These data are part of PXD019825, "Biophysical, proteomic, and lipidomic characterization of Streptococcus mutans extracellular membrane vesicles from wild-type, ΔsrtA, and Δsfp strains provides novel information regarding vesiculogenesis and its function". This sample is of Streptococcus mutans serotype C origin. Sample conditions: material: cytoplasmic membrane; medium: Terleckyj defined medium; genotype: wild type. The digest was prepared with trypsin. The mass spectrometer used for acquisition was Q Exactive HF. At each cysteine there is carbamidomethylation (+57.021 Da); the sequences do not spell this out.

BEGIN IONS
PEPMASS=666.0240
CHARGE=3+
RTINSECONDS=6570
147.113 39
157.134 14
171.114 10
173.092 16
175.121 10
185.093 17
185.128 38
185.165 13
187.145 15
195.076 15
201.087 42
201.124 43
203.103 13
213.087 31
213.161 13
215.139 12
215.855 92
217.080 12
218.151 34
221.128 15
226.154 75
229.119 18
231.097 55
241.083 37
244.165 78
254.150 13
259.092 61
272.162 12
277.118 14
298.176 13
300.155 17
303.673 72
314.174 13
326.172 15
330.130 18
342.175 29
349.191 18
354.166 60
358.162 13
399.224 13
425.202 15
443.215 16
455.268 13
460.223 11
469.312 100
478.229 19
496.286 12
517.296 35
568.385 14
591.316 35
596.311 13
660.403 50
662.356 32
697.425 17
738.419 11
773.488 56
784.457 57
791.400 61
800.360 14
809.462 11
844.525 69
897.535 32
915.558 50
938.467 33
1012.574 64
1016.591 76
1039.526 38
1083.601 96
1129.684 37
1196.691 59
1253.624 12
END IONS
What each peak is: 147.11: y1 +K; 244.17: y2 +P; 469.31: y4 +PK; 568.39: y5 +V; 697.43: y6 +E; 784.46: y7 +S; 897.54: y8 +L; 1012.57: y9 +D; 1083.60: y10 +A; 1196.69: y11 +L; 259.09: b2 +EE; 443.22: b4 +LA; 800.36: b7 +EEV; 226.15: y2-18; 241.08: b2-18; 354.17: b3-18; 425.20: b4-18; 231.10: a2; 300.16: internal LAD; 314.17: internal ELA; 326.17: internal EVP; 330.13: internal AEE; 358.16: internal EEV; 399.22: internal VLAD
Best hit: EELAEEVLADLSEVPKPK 99%
Modifications: none
Elemental formula: C88H146N20O32
Mass error: +4.5 ppm
Matched intensity: 43%
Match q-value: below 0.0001
Protein match: ATP-dependent Clp protease ATP-binding subunit ClpX (clpX, Q8DUI0)
Taxon: Streptococcus mutans
Neutral mass: 1995.050 Da
Order not fixed by the main ion series: L3-A4, E5-V7, P15-K16